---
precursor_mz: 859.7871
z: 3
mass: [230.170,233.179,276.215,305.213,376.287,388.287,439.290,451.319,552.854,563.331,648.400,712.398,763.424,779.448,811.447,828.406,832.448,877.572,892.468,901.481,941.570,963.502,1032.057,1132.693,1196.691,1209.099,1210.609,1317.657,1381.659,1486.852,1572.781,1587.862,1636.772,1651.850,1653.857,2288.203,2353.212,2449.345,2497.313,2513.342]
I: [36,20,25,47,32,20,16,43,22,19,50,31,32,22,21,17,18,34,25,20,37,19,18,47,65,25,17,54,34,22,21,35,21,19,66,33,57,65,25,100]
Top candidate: [TMTpro]-M[Oxidation]GK[TMTpro]PSAPQEAEDNM[Oxidation]K[TMTpro] (90%)
Modifications: a TMTpro tag on the N-terminus, oxidation on M1, a TMTpro tag on K3, oxidation on M14 and a TMTpro tag on K15 | Molecular formula: C90[13C]21H184N22[15N]6O36S2 | Precursor mass error: -0.1 ppm | Bond coverage: 6 of 14 | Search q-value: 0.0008 | Protein match: LEM domain-containing protein 2 (Lemd2, Q6DVA0) | Species: Mus musculus | Precursor neutral mass: 2576.339 Da | Stretches of unproven order: M1-K3, P4-S5, P7-A10, E11-D12, N13-M14
Peak identities: cleaved tag 305.213; y1 451.319; b5++ 563.331; y3-CH4SO 648.400; y3 712.398; y4-CH4SO 763.424; b10++ 811.447; b3-CH4SO 877.572; y5-CH4SO 892.468; b3 941.570; y6-CH4SO 963.502; b6-CH4SO 1132.693; b6 1196.691; y9-CH4SO 1317.657; y9 1381.659; b9-CH4SO 1486.852; y12-CH4SO 1572.781; y12 1636.772

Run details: The sample was taken from Mus musculus. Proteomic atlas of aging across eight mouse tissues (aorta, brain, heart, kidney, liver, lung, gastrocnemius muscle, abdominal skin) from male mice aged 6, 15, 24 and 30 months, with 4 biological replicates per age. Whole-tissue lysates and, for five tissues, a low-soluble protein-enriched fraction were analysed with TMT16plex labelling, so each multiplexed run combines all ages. The sample: strain: C57BL/6J; genotype: wild type; mixed in run: ages 6, 15, 24 and 30 months. Digestion of the proteins employed trypsin. Analysis was carried out on Orbitrap Fusion Lumos.